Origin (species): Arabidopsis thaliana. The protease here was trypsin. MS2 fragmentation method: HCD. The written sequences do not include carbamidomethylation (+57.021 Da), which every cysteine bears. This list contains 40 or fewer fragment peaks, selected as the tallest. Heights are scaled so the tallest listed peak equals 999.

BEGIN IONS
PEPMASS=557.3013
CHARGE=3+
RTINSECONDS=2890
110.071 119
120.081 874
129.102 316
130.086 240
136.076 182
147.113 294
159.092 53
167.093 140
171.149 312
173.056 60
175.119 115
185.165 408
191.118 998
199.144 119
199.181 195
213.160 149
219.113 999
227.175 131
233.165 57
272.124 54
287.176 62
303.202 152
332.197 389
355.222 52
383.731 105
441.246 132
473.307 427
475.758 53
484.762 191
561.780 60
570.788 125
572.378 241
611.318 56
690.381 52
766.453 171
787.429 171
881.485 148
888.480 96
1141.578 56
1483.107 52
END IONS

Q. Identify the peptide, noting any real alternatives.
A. AFIVVGDSN(+0.98)GHVGLGVK
Confidence: 0.99
Runners-up: none

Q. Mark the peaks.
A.
110.071 → imm H
120.081 → imm F
129.102 → y1-H2O
130.086 → y1-NH3
147.113 → y1
171.149 → int VV-CO
173.056 → int GD
185.165 → int IV-CO
191.118 → a2
199.144 → int VV
213.160 → int IV
219.113 → b2
272.124 → int VGD
303.202 → y3
332.197 → b3
355.222 → y7++
383.731 → y8++
441.246 → y9++
473.307 → y5
475.758 → y10-H2O++
484.762 → y10++
561.780 → y12-H2O++
570.788 → y12++
572.378 → y6
611.318 → y13-H2O++
766.453 → y8
881.485 → y9

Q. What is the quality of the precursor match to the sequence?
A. The theoretical value, m/z 557.3018, yields a relative error of -0.9 ppm.

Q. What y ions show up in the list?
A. y1, y3, y5, y6, y7, y8, y9, y10 and y12.